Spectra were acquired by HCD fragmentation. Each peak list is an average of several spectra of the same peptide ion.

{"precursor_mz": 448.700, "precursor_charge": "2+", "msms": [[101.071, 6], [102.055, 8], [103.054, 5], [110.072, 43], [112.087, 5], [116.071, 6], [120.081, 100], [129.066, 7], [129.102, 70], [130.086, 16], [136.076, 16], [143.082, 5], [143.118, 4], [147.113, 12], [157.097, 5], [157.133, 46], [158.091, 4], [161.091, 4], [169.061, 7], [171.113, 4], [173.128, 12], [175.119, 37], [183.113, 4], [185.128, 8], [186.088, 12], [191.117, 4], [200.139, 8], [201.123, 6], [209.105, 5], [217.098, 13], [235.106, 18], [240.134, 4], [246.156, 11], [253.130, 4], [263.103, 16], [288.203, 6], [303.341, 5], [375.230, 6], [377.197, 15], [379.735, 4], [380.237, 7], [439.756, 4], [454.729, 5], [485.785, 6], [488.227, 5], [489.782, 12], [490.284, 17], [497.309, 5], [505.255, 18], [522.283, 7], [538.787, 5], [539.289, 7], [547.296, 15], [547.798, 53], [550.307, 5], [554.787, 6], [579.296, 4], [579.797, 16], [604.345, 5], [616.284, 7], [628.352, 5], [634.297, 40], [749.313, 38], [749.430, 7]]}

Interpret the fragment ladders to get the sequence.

The precursor is at m/z 448.700, its charge is 2+, and its neutral mass is 895.385 Da.

Stepping through the y ions from the C-terminus, beginning from water plus a proton (19.018):
y1 175.119: +156.101 = R
y2 246.156: +71.037 = A
y3 377.197: +131.041 = M
y4 505.255: +128.058 = Q
y5 634.297: +129.042 = E
What is left from the last y ion to MH+: 262.10 = a gap (could be D + F, or M + M, in either order)

Together the steps give [gap 262.10]EQMAR, with each open stretch written as its mass.

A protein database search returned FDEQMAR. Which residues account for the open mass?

The gap of 262.10 is FD, calculated 262.095.
The peptide's calculated mass is 895.386 Da.

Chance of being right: 99%
Identified fragments: Q immonium at 101.071, E immonium at 102.055, R-NH3 immonium at 112.087, F immonium at 120.081, y1-NH3 at 158.091, y1 at 175.119, a2 at 235.106, y2 at 246.156, y4²⁺ at 253.130, b2 at 263.103, y3 at 377.197, y4-NH3 at 488.227, y4 at 505.255, y5-H2O at 616.284, y5 at 634.297